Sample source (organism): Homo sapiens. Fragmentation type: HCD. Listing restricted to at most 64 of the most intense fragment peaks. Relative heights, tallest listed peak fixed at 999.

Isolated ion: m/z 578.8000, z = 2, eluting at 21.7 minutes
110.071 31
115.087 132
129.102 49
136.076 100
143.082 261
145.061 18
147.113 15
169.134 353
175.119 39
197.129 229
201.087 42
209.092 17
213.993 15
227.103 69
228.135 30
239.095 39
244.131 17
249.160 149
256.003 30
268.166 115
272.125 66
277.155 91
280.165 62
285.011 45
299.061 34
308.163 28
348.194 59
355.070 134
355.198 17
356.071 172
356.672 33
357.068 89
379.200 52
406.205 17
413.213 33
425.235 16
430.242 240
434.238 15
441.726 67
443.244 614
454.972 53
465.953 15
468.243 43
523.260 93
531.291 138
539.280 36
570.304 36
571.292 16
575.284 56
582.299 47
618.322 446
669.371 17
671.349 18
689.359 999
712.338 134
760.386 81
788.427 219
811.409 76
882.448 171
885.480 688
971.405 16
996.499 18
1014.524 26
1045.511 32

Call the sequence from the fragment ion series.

Charge 2+ and m/z 578.8000 put the neutral mass of the precursor at 1155.585 Da.

y-ion series, C-terminus onward, starting at 19.018 (water plus a proton):
y1 175.119: +156.101 = R
y(n) 430.242: +255.123 = a gap, left open
y(n) 531.291: +101.049 = T
y(n) 618.322: +87.031 = S
y(n) 689.359: +71.037 = A
y(n) 788.427: +99.068 = V
y(n) 885.480: +97.053 = P
y(n) 1014.524: +129.044 = E
From the final y ion to the whole peptide (MH+): 142.07 = perhaps A + A

b-ion series, N-terminus onward, starting at 1.007 (a proton):
b2 143.082: +142.075 = perhaps A + A
b3 272.125: +129.043 = E
b5 468.243: +196.118 = a gap that fits P + V (order open)
b6 539.280: +71.037 = A

Result: [142.075 Da]EPVAST[255.123 Da]R, incomplete where a mass is shown.

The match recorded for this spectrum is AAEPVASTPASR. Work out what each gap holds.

The gap of 142.075 is AA, calculated 142.074.
The gap of 255.123 is PAS, calculated 255.122.
Total: 1155.588 Da calculated, 1155.585 Da from the precursor.

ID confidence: probable
Fragment matches:
- a(2), 115.087
- b(2), 143.082
- int PV-CO, 169.134
- y(1), 175.119
- int PV, 197.129
- int AE, 201.087
- int EP-H2O, 209.092
- int EP, 227.103
- a(3), 244.131
- int PVA, 268.166
- b(3), 272.125
- int PVAS, 355.198
- y(4)-NH3, 413.213
- y(4), 430.242
- y(9)-H2O²⁺, 434.238
- y(9)²⁺, 443.244
- b(5), 468.243
- y(5), 531.291
- b(6), 539.280
- y(6), 618.322
- y(7)-H2O, 671.349
- y(7), 689.359
- y(8), 788.427
- y(9), 885.480
- y(10), 1014.524